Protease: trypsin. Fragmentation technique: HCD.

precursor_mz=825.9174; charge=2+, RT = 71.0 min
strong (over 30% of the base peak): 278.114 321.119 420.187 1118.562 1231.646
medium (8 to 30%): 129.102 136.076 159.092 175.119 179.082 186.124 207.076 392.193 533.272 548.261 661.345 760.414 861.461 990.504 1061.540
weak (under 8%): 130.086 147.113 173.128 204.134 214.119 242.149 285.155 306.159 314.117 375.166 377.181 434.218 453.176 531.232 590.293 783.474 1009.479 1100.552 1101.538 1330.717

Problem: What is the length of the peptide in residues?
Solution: It has 14 residues.

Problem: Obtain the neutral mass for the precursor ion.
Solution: 1649.820 Da, from (m/z − 1.00728) × 2.

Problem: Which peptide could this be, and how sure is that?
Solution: [+43.0058]-YNVLGAETVLNQMR
How sure: secure, 99%
Other candidates: none close

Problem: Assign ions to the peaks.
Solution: y1 175.12, y2 306.16, y3 434.22, y4 548.26, y5 661.35, y6 760.41, y7 861.46, y9 1061.54, y10 1118.56, y11 1231.65, y12 1330.72, b1 207.08, b2 321.12, b3 420.19, b4 533.27, b5 590.29, y4-NH3 531.23, y10-H2O 1100.55, y10-NH3 1101.54, a1 179.08, a3 392.19, internal NV-CO 186.12, internal NV 214.12, internal LGA 242.15, imm(Y) 136.08

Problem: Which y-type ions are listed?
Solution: y1, y2, y3, y4, y5, y6, y7, y9, y10, y11 and y12.

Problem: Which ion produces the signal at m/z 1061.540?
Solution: Identity of m/z 1061.540: y9 - the last 9 residues (AETVLNQMR), charge 1+.

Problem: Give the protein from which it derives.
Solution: Heterogeneous nuclear ribonucleoprotein U-like protein 2 (HNRNPUL2, Q1KMD3), residues 481 to 494.

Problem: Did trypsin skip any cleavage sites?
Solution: It has none.